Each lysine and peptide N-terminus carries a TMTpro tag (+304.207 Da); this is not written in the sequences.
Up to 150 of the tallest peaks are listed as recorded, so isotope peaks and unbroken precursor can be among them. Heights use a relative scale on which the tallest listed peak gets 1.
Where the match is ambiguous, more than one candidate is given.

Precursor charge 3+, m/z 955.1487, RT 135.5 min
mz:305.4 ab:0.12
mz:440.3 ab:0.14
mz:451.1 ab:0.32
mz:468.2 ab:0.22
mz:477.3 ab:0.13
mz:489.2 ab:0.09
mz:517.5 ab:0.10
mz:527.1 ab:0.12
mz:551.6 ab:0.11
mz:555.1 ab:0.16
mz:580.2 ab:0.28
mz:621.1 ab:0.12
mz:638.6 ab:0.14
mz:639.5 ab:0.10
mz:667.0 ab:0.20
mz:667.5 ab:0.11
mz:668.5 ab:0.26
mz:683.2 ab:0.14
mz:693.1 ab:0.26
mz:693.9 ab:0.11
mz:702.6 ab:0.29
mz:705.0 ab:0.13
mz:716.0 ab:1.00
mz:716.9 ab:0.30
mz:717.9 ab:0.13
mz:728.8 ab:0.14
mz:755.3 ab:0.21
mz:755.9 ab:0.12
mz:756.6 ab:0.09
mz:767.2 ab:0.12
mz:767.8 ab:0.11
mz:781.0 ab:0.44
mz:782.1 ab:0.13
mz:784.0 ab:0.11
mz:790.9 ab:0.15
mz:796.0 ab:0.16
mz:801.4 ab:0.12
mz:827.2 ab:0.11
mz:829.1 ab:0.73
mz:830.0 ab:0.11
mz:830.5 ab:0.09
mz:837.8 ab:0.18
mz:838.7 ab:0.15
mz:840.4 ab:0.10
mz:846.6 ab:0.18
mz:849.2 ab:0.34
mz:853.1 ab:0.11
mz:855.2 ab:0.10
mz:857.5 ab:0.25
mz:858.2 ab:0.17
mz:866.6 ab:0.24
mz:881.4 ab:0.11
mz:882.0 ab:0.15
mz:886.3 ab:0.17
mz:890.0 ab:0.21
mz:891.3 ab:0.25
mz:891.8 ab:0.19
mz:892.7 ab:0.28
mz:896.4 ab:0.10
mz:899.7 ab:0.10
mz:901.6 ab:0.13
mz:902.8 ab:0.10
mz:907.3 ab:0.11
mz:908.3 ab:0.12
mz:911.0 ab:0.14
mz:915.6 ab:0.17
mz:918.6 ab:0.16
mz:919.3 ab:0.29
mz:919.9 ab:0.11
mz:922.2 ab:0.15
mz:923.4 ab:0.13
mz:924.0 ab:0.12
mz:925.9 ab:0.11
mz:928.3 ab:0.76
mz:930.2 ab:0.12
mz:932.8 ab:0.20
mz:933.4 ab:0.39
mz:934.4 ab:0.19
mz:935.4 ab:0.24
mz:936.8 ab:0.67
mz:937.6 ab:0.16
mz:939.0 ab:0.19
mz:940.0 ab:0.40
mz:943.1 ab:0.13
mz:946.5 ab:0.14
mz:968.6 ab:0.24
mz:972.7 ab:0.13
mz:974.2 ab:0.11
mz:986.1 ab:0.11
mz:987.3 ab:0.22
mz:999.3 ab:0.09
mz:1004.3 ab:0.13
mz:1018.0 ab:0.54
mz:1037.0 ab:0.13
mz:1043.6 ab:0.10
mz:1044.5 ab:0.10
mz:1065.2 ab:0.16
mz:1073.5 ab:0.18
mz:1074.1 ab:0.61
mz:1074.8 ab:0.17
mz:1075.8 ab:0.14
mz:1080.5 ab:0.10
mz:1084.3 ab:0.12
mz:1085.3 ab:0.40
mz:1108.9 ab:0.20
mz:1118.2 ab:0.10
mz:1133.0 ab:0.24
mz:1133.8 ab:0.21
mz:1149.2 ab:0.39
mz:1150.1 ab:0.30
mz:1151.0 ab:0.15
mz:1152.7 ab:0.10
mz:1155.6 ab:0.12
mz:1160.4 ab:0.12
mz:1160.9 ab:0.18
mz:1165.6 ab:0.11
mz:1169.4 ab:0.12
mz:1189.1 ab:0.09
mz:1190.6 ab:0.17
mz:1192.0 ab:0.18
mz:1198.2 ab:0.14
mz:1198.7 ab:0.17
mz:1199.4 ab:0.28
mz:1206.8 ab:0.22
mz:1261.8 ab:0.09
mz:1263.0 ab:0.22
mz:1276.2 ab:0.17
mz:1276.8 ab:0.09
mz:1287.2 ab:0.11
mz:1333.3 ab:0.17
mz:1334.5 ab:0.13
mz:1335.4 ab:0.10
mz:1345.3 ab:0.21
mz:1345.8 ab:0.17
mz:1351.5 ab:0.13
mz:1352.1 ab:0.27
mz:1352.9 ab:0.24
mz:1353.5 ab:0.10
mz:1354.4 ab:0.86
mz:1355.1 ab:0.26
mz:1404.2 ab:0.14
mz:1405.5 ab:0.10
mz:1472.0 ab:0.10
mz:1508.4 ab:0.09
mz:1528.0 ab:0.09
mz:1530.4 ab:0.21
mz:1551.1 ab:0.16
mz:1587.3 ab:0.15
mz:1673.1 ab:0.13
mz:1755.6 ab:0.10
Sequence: YSPEPVGDYFAGPNHVLPTNGTAR (prob. 95%)
Modified residues: only the fixed ones; Matched intensity: 24%; Measured neutral mass: 2862.424 Da
Explained peaks: 555.1 b2+, 638.6 y12++, 667.0 y13++, 702.6 y14++, 716.0 y7+, 716.9 y7+ iso1, 781.0 b4+, 782.1 b4+ iso1, 829.1 y8+, 830.0 y8+ iso1, 899.7 b14++, 928.3 y9+, 1018.0 b16++, 1065.2 y10+, 1074.1 b17++, 1149.2 b8+, 1150.1 b8+ iso1, 1198.2 y23++, 1333.3 y13+, 1334.5 y13+ iso1, 1530.4 b11+

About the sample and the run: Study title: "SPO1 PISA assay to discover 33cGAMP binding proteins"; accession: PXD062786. This sample is of Bacillus phage SPO1 origin. Conditions of this sample: material: phage-infected cell lysate; extract: soluble protein after heat treatment (PISA); multiplexed conditions: buffer control, 3′3′-cGAMP 200 µM, 3′3′-cGG 200 µM; heat gradient 48–58 °C. Proteolysis was carried out with trypsin. MS instrument: Orbitrap Eclipse | fragmentation: CID. Low-resolution MS/MS; allow 0.5 m/z on fragment masses.